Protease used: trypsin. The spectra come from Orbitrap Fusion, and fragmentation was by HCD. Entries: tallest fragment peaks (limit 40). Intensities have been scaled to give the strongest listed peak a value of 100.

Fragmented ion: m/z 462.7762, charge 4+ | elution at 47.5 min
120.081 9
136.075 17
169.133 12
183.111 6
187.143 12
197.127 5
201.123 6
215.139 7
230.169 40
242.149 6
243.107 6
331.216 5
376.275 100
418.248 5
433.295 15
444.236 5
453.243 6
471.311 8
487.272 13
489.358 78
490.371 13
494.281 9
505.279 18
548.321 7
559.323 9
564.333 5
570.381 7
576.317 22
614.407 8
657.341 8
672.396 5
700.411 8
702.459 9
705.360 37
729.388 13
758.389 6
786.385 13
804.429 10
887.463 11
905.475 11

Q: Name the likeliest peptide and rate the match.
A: (+229.16)-TSSAEVTIQNVIK(+229.16)
P(correct): 99%

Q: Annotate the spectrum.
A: 376.275 [y1+]; 489.358 [y2+]; 230.169 [tag ion]; 705.360 [b5+]; 576.317 [b4+]; 505.279 [b3+]; 487.272 [b3-H2O+]; 187.143 [int. TI-CO]; 887.463 [b7-H2O+]; 905.475 [b7+]; 804.429 [b6+]; 548.321 [a4+]; 215.139 [int. TI]; 243.107 [int. QN]; 183.111 [int. VT-H2O]; 242.149 [int. IQ]; 201.123 [int. VT]; 418.248 [b2+]; 197.127 [int. TI-H2O]; 331.216 [b1+]

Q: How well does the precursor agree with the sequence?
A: m/z (calc) = 462.7765; error = -0.7 ppm.

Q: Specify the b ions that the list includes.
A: b1, b2, b3, b4, b5, b6 and b7.